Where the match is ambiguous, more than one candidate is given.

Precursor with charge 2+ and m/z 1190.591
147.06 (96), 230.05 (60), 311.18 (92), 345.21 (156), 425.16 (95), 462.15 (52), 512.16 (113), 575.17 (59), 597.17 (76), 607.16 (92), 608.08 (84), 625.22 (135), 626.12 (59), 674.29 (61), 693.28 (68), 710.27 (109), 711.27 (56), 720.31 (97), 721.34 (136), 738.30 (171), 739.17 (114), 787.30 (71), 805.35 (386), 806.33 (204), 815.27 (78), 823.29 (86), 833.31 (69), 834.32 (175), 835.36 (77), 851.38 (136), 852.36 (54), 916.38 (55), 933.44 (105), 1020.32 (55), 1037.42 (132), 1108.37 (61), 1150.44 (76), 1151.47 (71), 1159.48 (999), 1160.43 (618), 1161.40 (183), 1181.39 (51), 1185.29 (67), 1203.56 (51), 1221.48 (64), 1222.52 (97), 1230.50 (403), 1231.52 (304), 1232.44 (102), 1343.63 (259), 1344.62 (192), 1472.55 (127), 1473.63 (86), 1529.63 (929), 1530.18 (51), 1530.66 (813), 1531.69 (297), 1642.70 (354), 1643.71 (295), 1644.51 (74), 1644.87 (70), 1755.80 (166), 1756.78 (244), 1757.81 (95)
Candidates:
  YM(+15.99)NSLLIGELAPEQPSFEPTK	99%
Formula: C107H166N24O35S | Calculated mass: 2379.1668 Da | Share of listed intensity explained: 74% | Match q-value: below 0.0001 | From protein: Acyl-CoA (8-3)-desaturase (Fads1, Q920L1) | Species: Mus musculus | Observed mass: 2379.167 Da
Assignments:
147.06 96 y1
230.05 60 y2-H2O
311.18 92 b2
345.21 156 y3
425.16 95 b3
462.15 52 ?
512.16 113 b4
575.17 59 ?
597.17 76 a5
607.16 92 b5-H2O
608.08 84 ?
625.22 135 b5
626.12 59 b5 M+1
674.29 61 ?
693.28 68 ?
710.27 109 a6
711.27 56 ?
720.31 97 b6-H2O
721.34 136 b6-NH3
738.30 171 b6
739.17 114 ?
787.30 71 y7-H2O
805.35 386 y7
806.33 204 y7 M+1
815.27 78 ?
823.29 86 a7
833.31 69 b7-H2O
834.32 175 b7-NH3
835.36 77 b7-NH3 M+1
851.38 136 b7
852.36 54 b7 M+1
916.38 55 y8-NH3
933.44 105 y8
1020.32 55 b9-NH3
1037.42 132 b9
1108.37 61 ?
1150.44 76 b10
1151.47 71 ?
1159.48 999 y10
1160.43 618 y10 M+1
1161.40 183 ?
1181.39 51 precursor-H2O^2+
1185.29 67 ?
1203.56 51 b11-H2O
1221.48 64 b11
1222.52 97 ?
1230.50 403 y11
1231.52 304 y11 M+1
1232.44 102 ?
1343.63 259 y12
1344.62 192 y12 M+1
1472.55 127 y13
1473.63 86 y13 M+1
1529.63 929 y14
1530.18 51 ?
1530.66 813 ?
1531.69 297 ?
1642.70 354 y15
1643.71 295 y15 M+1
1644.51 74 ?
1644.87 70 ?
1755.80 166 y16
1756.78 244 ?
1757.81 95 ?

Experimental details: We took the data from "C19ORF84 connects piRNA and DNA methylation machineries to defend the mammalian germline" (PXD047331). organism=Mus musculus. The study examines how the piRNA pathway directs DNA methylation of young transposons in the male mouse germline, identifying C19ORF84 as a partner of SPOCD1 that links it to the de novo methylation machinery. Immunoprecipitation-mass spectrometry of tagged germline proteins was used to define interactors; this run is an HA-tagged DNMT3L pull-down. Proteins were proteolysed with trypsin. Note that the data were acquired on Orbitrap Fusion Lumos with HCD fragmentation. Fragment masses are of low resolution, good to about 0.5 m/z.